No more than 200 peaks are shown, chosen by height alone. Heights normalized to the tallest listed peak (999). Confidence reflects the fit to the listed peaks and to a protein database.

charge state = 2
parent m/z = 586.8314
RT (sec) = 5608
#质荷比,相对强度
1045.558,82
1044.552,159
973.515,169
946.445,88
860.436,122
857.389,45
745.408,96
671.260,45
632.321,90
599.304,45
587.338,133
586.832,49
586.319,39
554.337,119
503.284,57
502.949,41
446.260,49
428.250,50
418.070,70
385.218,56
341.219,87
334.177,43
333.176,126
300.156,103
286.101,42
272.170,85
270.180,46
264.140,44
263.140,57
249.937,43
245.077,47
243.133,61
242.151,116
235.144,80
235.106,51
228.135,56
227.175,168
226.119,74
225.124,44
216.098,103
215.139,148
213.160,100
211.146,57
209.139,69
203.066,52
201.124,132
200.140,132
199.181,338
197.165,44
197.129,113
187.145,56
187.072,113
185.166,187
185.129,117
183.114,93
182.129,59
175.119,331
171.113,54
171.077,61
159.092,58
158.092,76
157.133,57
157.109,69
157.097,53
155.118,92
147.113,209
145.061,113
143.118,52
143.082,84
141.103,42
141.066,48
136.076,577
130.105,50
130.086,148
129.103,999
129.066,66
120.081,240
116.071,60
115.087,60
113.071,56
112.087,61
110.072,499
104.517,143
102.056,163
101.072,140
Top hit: KALDIEGLGEK - 0.99
Modified residues: none
Elemental formula: C51H89N13O18
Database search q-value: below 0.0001
Protein match: DNA ligase (ligA, Q7WCJ7)
Protein's organism: Bordetella bronchiseptica
Residues whose order the peaks leave open: G9-E10
Fragment annotation:
y(1)-H2O 129.103
y(1) 147.113
y(9) 973.515
Imm-E 102.056
y(10) 1044.552
y(1)-NH3 130.086
b(2) 200.140
y(3) 333.176
y(8) 860.436
y(7) 745.408
b(2)-NH3 183.114
y(6) 632.321
y(10) iso1 1045.558
b(2)-H2O 182.129
y(5) 503.284
y(1)-H2O iso1 130.105
b(4) 428.250
y(4) 446.260
parent²⁺ 586.832
y(3) iso1 334.177

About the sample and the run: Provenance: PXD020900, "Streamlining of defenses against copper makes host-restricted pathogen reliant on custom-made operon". The sample analysed here came from Bordetella bronchiseptica. The sample: material: cells; medium: Stainer-Scholte medium. Digestion was done with trypsin. Instrument | Q Exactive.